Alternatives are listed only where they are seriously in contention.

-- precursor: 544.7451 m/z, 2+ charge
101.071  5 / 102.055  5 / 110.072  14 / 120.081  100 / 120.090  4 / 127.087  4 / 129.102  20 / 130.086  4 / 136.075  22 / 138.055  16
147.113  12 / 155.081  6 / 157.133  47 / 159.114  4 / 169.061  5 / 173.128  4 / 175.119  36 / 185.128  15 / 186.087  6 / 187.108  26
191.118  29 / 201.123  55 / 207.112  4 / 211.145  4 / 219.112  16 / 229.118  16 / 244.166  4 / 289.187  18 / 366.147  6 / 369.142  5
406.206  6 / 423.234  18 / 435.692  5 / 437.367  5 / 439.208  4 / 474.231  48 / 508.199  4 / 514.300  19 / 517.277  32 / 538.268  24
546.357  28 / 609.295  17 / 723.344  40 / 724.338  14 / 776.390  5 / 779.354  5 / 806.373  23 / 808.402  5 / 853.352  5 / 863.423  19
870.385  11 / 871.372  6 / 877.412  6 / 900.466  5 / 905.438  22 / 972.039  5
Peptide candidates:
* FAM[+15.9949]NADTFR, probability 99%
PTMs: oxidation on M3; Error: -0.0 ppm; Matched intensity: 39%; Cleavages seen: 6 of 8; Neutral mass: 1087.476 Da; Order taken from the database: F1-A2, T7-F8
Labelled peaks:
120.08: imm F
175.12: y1
191.12: a2
219.11: b2
366.15: b3
406.21: y3-NH3
423.23: y3
435.69: y7^2
538.27: y4
609.30: y5
723.34: y6
806.37: y7-CH4SO
853.35: y7-NH3
870.39: y7
877.41: y8-CH4SO

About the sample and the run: The digesting enzyme was trypsin. Fragmentation by HCD; spectra measured on Q Exactive HF.